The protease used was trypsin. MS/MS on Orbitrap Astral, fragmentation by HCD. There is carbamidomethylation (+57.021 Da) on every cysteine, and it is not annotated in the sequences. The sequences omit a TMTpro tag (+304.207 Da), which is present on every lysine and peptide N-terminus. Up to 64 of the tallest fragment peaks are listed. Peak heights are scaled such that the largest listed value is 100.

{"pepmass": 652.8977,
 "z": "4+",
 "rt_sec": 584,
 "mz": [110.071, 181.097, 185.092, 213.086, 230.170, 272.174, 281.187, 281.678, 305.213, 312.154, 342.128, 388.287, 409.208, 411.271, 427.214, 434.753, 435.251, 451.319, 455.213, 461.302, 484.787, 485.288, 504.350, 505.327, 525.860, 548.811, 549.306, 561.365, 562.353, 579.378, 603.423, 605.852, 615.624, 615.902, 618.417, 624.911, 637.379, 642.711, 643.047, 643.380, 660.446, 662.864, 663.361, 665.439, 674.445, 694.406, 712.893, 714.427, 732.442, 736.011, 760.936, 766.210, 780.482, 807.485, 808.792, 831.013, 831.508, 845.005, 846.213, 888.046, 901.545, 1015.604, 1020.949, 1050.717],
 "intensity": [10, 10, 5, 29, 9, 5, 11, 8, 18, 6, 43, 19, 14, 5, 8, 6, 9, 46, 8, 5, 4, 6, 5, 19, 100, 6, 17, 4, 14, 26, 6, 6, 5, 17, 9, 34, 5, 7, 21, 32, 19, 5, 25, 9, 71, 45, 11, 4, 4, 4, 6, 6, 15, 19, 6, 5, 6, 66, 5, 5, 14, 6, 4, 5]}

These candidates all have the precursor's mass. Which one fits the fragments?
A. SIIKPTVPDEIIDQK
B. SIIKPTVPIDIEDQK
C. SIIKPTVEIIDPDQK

SIIKPTVPDEIIDQK, option A.

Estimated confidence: 0.99
Fragment matches: y1 451.319, y2 579.378, y3 694.406, y4 807.485, b2 505.327, b3 618.417, b4 1050.717, b4++ 525.860, b6++ 624.911, b7++ 674.445, b9++ 780.482, b10++ 845.005, b11++ 901.545, b13++ 1015.604, y2-H2O 561.365, y2-NH3 562.353, y2-NH3++ 281.678, b6-H2O++ 615.902, b7-H2O++ 665.439, int(PD-CO) 185.092, int(PD) 213.086, int(VPD) 312.154, int(PDE) 342.128, int(PDEI) 455.213, whole tag 305.213